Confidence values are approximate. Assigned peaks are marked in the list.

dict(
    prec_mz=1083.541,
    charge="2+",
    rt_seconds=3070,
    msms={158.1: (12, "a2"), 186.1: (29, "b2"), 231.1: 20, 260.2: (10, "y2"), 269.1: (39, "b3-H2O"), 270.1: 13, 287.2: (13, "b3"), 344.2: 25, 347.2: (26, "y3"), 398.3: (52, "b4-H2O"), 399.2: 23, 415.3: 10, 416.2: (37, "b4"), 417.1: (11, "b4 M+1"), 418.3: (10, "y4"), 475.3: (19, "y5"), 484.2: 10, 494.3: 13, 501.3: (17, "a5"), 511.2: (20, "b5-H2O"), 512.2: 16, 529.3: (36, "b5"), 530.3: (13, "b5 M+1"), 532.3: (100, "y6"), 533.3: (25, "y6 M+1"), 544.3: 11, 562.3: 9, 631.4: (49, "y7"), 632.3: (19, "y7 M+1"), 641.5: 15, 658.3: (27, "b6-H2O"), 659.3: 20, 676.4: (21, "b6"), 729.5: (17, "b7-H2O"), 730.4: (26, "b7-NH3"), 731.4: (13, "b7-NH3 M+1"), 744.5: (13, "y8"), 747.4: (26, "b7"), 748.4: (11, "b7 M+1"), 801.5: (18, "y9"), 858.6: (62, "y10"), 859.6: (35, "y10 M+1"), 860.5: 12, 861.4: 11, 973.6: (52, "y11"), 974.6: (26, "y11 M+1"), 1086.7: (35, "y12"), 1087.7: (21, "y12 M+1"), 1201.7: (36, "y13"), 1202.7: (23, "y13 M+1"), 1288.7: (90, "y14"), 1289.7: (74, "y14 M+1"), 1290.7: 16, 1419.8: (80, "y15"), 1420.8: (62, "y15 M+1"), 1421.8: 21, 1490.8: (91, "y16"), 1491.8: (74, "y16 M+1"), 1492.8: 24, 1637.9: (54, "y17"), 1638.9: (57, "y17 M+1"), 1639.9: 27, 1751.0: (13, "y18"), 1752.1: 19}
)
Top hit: NATELFAMSDIDGGLVGGASLK
Conf.: 99%
Modified residues: none | Chemical formula: C93H152N24O33S | Calculated monoisotopic mass: 2165.0674 Da | Bonds covered: 19 of 21 | Protein match: Multifunctional fusion protein (tpiA, B8I4U5) | Species: Ruminiclostridium cellulolyticum | Measured neutral mass: 2165.067 Da | Residues whose order the peaks leave open: N1-A2, L21-K22

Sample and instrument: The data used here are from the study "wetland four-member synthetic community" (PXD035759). Sample details: organism: Ruminiclostridium cellulolyticum + Desulfovibrio vulgaris + Methanospirillum hungatei + Methanosaeta concilii; strain: H10 + Hildenborough + JF-1 + GP6; material: cells (quad-culture cell pellet); medium: modified VM medium with 10 g/L cellulose. The sample was digested using trypsin. Setup: LTQ Orbitrap Elite, HCD. Fragment masses are of low resolution, good to about 0.5 m/z.